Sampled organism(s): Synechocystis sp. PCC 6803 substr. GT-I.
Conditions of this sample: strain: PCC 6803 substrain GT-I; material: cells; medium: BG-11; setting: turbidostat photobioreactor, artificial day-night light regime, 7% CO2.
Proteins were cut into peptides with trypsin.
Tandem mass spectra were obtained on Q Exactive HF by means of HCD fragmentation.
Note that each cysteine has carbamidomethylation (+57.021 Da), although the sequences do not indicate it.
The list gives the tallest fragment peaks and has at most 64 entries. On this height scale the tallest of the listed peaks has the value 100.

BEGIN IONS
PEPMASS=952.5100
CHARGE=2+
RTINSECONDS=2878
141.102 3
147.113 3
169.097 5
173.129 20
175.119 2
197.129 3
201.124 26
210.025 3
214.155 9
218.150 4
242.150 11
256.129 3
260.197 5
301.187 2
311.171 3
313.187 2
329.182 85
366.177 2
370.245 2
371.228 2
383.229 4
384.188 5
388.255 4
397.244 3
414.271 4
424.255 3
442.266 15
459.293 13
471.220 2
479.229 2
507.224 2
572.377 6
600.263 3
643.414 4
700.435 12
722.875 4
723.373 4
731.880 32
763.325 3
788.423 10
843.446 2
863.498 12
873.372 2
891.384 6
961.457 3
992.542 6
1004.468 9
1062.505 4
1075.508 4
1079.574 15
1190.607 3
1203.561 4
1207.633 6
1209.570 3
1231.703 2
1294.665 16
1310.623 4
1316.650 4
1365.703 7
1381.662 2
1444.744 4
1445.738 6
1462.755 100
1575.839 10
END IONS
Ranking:
1) SLQLPASQSEYGAIAQLK - 99%
Elemental formula: C84H138N22O28
From protein: Glycine dehydrogenase (decarboxylating) (gcvP, P74416)
Residues: 74-91
Protein's organism: Synechocystis sp.
Residues the ladder does not order: S1-L2
Fragment annotation: 1462.755 is y14, 329.182 is b3, 731.880 is y14++, 201.124 is b2, 173.129 is a2, 1294.665 is y12, 1079.574 is y10, 442.266 is b4, 459.293 is y4, 700.435 is y7, 863.498 is y8, 242.150 is internal LQ, 788.423 is y15++, 1575.839 is y15, 214.155 is internal LQ-CO, 1365.703 is y13, 1445.738 is b14, 572.377 is y5, 1207.633 is y11, 992.542 is y9, 260.197 is y2, 384.188 is internal PASQ, 169.097 is internal PA, 723.373 is y14-NH3++, 1444.744 is y14-H2O, 388.255 is y3, 722.875 is y14-H2O++, 414.271 is a4, 643.414 is y6, 600.263 is internal PASQSE, 147.113 is y1, 256.129 is internal PAS, 1190.607 is y11-NH3, 141.102 is internal PA-CO, 311.171 is b3-H2O, 424.255 is b4-H2O, 471.220 is internal PASQS, 843.446 is y16-H2O++, 301.187 is a3, 313.187 is internal IAQ, 371.228 is y3-NH3, 370.245 is y3-H2O